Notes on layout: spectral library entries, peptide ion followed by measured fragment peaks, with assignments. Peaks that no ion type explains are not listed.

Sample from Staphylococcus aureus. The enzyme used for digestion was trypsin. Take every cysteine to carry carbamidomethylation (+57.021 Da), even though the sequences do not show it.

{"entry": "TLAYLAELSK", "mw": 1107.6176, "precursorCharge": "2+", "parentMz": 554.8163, "peak_list": [[84.045, 51, "Imm-E-H2O"], [84.081, 104, "Imm-K-NH3"], [86.097, 295, "Imm-L/I"], [102.055, 23, "Imm-E"], [129.103, 159, "y1-H2O"], [136.076, 102, "Imm-Y"], [147.113, 69, "y1"], [157.133, 23, "internal LA-CO"], [185.128, 40, "internal LA"], [187.144, 999, "a2"], [197.130, 22, "b2-H2O"], [201.087, 22, "internal AE"], [207.112, 38, "internal AY-CO"], [215.139, 433, "b2"], [234.145, 56, "y2"], [235.107, 55, "internal AY"], [286.177, 112, "b3"], [314.171, 38, "internal LAE"], [347.228, 75, "y3"], [348.191, 50, "internal LAY"], [419.228, 28, "internal AYLA"], [476.273, 37, "y4"], [547.312, 128, "y5"], [660.395, 121, "y6"], [823.452, 136, "y7"], [894.492, 309, "y8"]]}
Estimated probability: 0.99

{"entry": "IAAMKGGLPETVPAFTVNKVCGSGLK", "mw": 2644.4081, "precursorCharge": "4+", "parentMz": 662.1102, "peak_list": [[185.128, 177, "b2"], [199.108, 35, "internal PE-CO"], [227.102, 76, "internal PE"], [256.166, 77, "b3"], [310.140, 137, "internal PET-H2O"], [316.165, 95, "internal PAF"], [328.150, 82, "internal PET"], [356.228, 63, "internal KGGL"], [417.213, 73, "internal PAFT"], [427.216, 29, "internal PETV"], [461.273, 48, "y5"], [481.759, 35, "y9^2"], [493.266, 168, "y14^3"], [516.278, 35, "internal PAFTV"], [526.284, 89, "y15^3"], [531.297, 29, "y10^2"], [535.288, 33, "b11^2"], [581.816, 78, "y11^2"], [621.302, 121, "y6"], [629.342, 125, "b7"], [635.334, 44, "y18^3"], [655.352, 222, "y12^2"], [690.869, 114, "y13^2"], [714.435, 44, "a8"], [720.371, 134, "y7"], [730.392, 59, "y14-H2O^2"], [730.887, 67, "y14-NH3^2"], [739.396, 999, "y14^2"], [742.428, 307, "b8"], [788.930, 53, "y15^2"], [839.455, 72, "y16^2"], [844.786, 31, "y25^3"], [848.464, 71, "y8"], [903.979, 31, "y17^2"], [952.502, 91, "y18^2"], [962.507, 184, "y9"], [968.522, 72, "b10"], [1051.562, 125, "b11-H2O"], [1061.579, 77, "y10"], [1069.569, 100, "b11"], [1162.626, 116, "y11"], [1168.640, 51, "b12"], [1309.692, 50, "y12"], [1380.725, 27, "y13"], [1477.782, 149, "y14"]]}
Estimated probability: 0.99